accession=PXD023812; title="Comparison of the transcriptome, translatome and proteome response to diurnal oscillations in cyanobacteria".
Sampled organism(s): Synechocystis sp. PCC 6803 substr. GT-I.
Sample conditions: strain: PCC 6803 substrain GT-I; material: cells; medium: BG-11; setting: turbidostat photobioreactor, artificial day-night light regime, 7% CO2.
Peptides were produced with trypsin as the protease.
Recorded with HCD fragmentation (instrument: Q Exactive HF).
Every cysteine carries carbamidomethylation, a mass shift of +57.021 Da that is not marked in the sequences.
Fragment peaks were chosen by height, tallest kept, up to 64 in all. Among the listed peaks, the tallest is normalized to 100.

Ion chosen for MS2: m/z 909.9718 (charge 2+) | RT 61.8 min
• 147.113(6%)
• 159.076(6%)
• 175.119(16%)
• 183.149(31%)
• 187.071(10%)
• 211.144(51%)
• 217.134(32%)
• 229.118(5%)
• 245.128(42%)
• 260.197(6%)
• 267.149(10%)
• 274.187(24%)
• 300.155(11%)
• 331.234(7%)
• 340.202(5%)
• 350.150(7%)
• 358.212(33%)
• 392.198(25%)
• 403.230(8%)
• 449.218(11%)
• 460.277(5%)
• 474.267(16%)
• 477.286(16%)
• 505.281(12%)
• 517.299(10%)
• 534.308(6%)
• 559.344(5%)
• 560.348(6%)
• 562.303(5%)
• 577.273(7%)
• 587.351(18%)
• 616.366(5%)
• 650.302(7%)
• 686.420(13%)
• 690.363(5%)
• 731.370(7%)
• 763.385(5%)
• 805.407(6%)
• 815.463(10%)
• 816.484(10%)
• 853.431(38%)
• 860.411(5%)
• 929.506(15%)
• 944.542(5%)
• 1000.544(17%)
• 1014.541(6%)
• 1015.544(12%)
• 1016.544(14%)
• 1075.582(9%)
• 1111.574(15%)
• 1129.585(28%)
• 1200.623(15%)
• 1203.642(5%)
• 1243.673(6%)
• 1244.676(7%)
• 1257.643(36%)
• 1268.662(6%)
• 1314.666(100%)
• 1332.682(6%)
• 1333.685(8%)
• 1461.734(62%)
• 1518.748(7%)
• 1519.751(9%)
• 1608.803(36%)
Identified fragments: y(1) at 175.119, y(2) at 274.187, y(3) at 403.230, y(4) at 474.267, y(5) at 587.351, y(6) at 686.420, y(7) at 815.463, y(8) at 929.506, y(9) at 1000.544, y(10) at 1129.585, y(11) at 1200.623, y(12) at 1257.643, y(13) at 1314.666, y(14) at 1461.734, y(14)^2+ at 731.370, y(15) at 1608.803, y(16)^2+ at 853.431, b(2) at 211.144, b(3) at 358.212, b(4) at 505.281, b(5) at 562.303, b(7) at 690.363, y(10)-H2O at 1111.574, b(3)-H2O at 340.202, a(2) at 183.149, a(4) at 477.286, a(5) at 534.308, PF-CO internal at 217.134, EV internal at 229.118, PF internal at 245.128, AEV internal at 300.155, PFF internal at 392.198, PFFG internal at 449.218, PFFGGA internal at 577.273
Peptide: LPFFGGAT(fo)ANEVLAEVR (confidence 90%)
Modified residues: formylation on T8; Chemical formula: C83H127N21O25; Precursor mass error: -1.2 ppm; Share of listed intensity explained: 78%; Bonds covered: 16 of 16; Organism: Synechocystis sp.; Order not shown by the fragments: none